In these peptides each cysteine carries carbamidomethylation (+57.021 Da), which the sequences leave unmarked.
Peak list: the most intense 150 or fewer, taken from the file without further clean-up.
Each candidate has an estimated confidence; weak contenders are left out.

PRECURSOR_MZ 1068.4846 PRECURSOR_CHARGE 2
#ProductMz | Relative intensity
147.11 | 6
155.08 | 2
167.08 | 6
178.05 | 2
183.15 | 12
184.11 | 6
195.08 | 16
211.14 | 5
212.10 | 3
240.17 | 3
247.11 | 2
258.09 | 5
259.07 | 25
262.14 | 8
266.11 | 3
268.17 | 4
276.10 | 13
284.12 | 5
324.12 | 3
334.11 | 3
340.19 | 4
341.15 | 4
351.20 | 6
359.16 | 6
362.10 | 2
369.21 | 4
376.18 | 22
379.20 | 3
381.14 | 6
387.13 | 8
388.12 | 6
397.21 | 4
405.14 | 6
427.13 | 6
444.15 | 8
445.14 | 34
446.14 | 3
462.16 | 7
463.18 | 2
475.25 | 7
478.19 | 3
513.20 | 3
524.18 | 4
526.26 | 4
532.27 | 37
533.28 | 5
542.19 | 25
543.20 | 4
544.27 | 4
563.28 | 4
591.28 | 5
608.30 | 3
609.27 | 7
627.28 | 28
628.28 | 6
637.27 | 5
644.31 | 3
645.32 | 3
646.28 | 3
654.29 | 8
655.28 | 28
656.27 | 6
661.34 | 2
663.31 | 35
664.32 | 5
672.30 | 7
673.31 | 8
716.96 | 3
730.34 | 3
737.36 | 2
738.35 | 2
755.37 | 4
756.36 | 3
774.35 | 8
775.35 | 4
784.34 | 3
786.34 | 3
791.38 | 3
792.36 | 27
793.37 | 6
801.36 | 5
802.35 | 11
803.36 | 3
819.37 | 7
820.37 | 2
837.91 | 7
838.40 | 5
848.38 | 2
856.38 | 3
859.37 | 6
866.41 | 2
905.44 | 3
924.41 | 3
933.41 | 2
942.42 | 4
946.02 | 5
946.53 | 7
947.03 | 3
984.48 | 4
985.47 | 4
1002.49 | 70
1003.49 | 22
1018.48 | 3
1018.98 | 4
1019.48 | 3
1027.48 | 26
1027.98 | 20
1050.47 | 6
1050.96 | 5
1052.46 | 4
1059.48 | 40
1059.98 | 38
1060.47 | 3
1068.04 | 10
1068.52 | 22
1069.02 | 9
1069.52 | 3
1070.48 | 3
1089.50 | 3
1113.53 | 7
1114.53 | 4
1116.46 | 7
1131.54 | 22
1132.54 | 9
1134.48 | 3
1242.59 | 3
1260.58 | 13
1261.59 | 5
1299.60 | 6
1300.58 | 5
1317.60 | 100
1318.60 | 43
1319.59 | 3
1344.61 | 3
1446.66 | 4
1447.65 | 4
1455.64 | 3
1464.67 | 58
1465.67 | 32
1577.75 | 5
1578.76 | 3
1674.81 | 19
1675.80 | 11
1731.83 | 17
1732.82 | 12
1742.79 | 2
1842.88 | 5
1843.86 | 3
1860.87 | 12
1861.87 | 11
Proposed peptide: QM(ox)EGPLFGEEPIEMGVNDK (99%)
Mods: oxidation on M2; Elemental formula: C91H142N22O33S2; Calculated monoisotopic mass: 2134.9551 Da; Matched intensity: 76%; Bonds covered: 17 of 18; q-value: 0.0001; Observed mass: 2134.955 Da
Fragment annotation: 147.11 (y1), 262.14 (y2), 376.18 (y3), 475.25 (y4), 532.27 (y5), 663.31 (y6), 792.36 (y7), 905.44 (y8), 1002.49 (y9), 1131.54 (y10), 1260.58 (y11), 1317.60 (y12), 1464.67 (y13), 1577.75 (y14), 1674.81 (y15), 837.91 (y15^2+), 1731.83 (y16), 1860.87 (y17), 276.10 (b2), 405.14 (b3), 462.16 (b4), 672.30 (b6), 819.37 (b7), 1134.48 (b10), 1344.61 (b12), 359.16 (y3-NH3), 774.35 (y7-H2O), 984.48 (y9-H2O), 985.47 (y9-NH3), 1113.53 (y10-H2O), 1299.60 (y12-H2O), 1300.58 (y12-NH3), 1446.66 (y13-H2O), 1447.65 (y13-NH3), 212.10 (b2-CH4SO), 258.09 (b2-H2O), 259.07 (b2-NH3), 341.15 (b3-CH4SO), 387.13 (b3-H2O), 388.12 (b3-NH3), 444.15 (b4-H2O), 445.14 (b4-NH3), 542.19 (b5-NH3), 608.30 (b6-CH4SO), 654.29 (b6-H2O), 655.28 (b6-NH3), 755.37 (b7-CH4SO), 801.36 (b7-H2O), 802.35 (b7-NH3), 859.37 (b8-NH3), 1070.48 (b10-CH4SO), 1116.46 (b10-H2O), 1455.64 (b13-H2O), 1742.79 (b16-H2O), 644.31 (a6), 1059.48 (precursor-H2O^2+), 155.08 (GP internal), 183.15 (PL-CO internal), 211.14 (PL internal), 266.11 (EGP-H2O internal), 268.17 (GPL internal), 284.12 (EGP internal), 334.11 (M(ox)EG internal), 340.19 (EPI internal), 397.21 (EGPL internal), 463.18 (FGEE internal), 544.27 (PLFGE internal), 446.14 (b4-NH3 isotope), 533.28 (y5 isotope), 543.20 (b5-NH3 isotope), 664.32 (y6 isotope), 775.35 (y7-H2O isotope), 793.37 (y7 isotope), 803.36 (b7-NH3 isotope), 820.37 (b7 isotope), 838.40 (y15^2+ isotope), 1003.49 (y9 isotope), 1059.98 (precursor-H2O^2+ isotope), 1114.53 (y10-H2O isotope), 1132.54 (y10 isotope), 1261.59 (y11 isotope), 1318.60 (y12 isotope), 1465.67 (y13 isotope), 1578.76 (y14 isotope), 1675.80 (y15 isotope), 1732.82 (y16 isotope), 1861.87 (y17 isotope)

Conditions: Species: Methylocystis hydrogenophila. Proteolysis was carried out with trypsin. Acquisition was done on Q Exactive.